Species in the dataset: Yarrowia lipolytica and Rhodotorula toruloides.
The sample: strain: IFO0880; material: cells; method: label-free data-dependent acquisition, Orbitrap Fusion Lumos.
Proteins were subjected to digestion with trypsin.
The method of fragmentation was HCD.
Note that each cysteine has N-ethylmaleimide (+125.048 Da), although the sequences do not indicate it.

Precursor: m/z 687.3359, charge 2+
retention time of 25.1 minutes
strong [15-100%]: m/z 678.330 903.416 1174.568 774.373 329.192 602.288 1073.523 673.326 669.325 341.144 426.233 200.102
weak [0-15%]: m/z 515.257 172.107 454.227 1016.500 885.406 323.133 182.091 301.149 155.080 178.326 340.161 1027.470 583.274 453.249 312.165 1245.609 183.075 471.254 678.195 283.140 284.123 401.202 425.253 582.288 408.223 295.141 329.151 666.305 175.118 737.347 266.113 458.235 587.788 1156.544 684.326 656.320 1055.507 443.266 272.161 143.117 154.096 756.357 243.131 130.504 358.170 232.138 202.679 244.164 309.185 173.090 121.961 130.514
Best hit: QATGIETASGEPGR
Match probability: 0.99
Alternative assignments: none in contention
PTMs: none | Calculated mass: 1372.6583 Da | Mass error: -0.7 ppm | Bonds covered: 13 of 13 | Order not fixed by the main ion series: none
Labelled peaks: 155.08: internal-PG, 172.11: a2, 173.09: internal-AT, 175.12: y1, 182.09: b2-H2O, 183.08: b2-NH3, 200.10: b2, 232.14: y2, 272.16: internal-TGI, 283.14: b3-H2O, 284.12: b3-NH3, 301.15: b3, 312.17: y3-NH3, 329.19: y3, 340.16: b4-H2O, 341.14: b4-NH3, 358.17: b4, 401.20: internal-TGIE, 453.25: b5-H2O, 454.23: b5-NH3, 458.24: y4, 471.25: b5, 515.26: y5, 582.29: b6-H2O, 583.27: b6-NH3, 587.79: y12 2+, 602.29: y6, 673.33: y7, 678.33: precursor-H2O 2+, 684.33: b7-NH3, 756.36: y8-H2O, 774.37: y8, 885.41: y9-H2O, 903.42: y9, 1016.50: y10, 1027.47: b11-H2O, 1055.51: y11-H2O, 1073.52: y11, 1174.57: y12, 1245.61: y13